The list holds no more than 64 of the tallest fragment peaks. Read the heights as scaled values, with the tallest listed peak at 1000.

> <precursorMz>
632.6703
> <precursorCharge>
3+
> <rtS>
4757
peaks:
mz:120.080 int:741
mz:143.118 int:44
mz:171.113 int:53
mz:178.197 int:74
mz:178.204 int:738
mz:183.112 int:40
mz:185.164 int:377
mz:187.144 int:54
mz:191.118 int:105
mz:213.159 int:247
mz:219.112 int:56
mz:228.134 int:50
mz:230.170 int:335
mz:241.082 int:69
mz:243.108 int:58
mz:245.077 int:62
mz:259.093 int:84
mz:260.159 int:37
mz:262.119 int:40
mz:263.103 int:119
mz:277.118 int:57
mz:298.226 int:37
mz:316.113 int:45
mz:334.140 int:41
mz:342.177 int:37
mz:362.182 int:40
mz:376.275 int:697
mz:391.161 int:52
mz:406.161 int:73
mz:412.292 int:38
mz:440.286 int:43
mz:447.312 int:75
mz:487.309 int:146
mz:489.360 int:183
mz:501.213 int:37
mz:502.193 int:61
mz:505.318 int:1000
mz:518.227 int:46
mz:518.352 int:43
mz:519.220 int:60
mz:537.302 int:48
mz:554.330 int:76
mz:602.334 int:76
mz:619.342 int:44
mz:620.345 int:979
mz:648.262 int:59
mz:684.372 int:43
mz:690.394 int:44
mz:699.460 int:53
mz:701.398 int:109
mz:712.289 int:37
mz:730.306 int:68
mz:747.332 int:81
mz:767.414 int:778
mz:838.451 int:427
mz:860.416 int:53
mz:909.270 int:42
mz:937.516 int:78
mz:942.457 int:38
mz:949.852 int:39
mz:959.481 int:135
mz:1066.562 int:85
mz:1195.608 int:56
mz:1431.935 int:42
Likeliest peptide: VLVGANFEEVAFDEK(tmt)
How sure: high, 99%
Mods: a TMT 6/10/11-plex tag on K15; Chemical formula: C84[13C]4H135N18[15N]O27; Calculated monoisotopic mass: 1894.9879 Da; Precursor mass error: +0.6 ppm; Share of listed intensity explained: 78%; Bonds covered: 11 of 14; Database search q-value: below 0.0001; From protein: Protein disulfide-isomerase (P4hb, P09103); Location: 373-387; Taxon: Mus musculus; Precursor neutral mass: 1894.989 Da
Annotation:
- 376.28: y1
- 505.32: y2
- 620.35: y3
- 767.41: y4
- 838.45: y5
- 937.52: y6
- 1066.56: y7
- 1195.61: y8
- 213.16: b2
- 440.29: b5
- 554.33: b6
- 701.40: b7
- 959.48: b9
- 487.31: y2-H2O
- 602.33: y3-H2O
- 537.30: b6-NH3
- 684.37: b7-NH3
- 942.46: b9-NH3
- 185.16: a2
- 412.29: a5
- 143.12: int(VA-CO)
- 171.11: int(VA)
- 191.12: int(AF-CO)
- 219.11: int(AF)
- 228.13: int(VGA)
- 241.08: int(EE-H2O)
- 243.11: int(GAN)
- 245.08: int(DE)
- 259.09: int(EE)
- 262.12: int(NF)
- 263.10: int(FD)
- 277.12: int(FE)
- 334.14: int(AFD)
- 342.18: int(VGAN)
- 391.16: int(NFE)
- 406.16: int(FEE)
- 120.08: imm F
- 230.17: whole tag

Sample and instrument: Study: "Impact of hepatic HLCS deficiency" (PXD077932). Material from Mus musculus was analysed. Sample details: run type: fraction series; material: liver; genotype: Hlcs floxed; time: 24 h fasted; tmt mix: eGFP-injected control and iCre-injected Hlcs liver knockout; fraction: 17. Proteins were digested with trypsin. Recorded with HCD fragmentation (instrument: Orbitrap Fusion Lumos).